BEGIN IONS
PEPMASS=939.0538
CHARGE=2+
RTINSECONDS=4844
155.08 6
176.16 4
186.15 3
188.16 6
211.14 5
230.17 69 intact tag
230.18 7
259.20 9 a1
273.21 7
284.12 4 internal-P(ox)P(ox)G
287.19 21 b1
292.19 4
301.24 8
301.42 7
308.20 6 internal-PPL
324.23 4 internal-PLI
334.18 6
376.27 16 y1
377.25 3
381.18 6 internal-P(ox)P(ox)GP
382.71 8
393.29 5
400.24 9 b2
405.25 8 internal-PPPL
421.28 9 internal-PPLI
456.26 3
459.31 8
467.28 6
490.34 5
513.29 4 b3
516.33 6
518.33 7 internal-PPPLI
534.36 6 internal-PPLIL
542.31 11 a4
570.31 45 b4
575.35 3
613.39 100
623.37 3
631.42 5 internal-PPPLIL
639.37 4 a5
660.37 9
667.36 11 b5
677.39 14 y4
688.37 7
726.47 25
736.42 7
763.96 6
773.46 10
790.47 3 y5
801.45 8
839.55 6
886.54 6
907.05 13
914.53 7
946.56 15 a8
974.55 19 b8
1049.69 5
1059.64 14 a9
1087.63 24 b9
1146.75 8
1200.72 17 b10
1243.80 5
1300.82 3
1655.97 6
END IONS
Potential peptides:
#1 (tmt)-GP(ox)P(ox)GPPPLILP(ox)GMK(tmt)	65%
#2 (tmt)-GP(ox)P(ox)GPPPLILPGM(ox)K(tmt)	25%
From protein: Collagen alpha-2(IV) chain (Col4a2, P08122) | Protein positions: 969-982 | Taxon: Mus musculus

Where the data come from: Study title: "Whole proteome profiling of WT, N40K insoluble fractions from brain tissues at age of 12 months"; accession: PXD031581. Sample source (organism): Mus musculus. Sample conditions: run type: fraction series; material: hippocampus; time: 12 months of age; extract: RIPA-insoluble fraction (8 M urea, 2% SDS); tmt mix: wild type and N40K transgenic; fraction: 25. Digest: trypsin. Spectra were acquired by HCD fragmentation; the instrument was Q Exactive HF.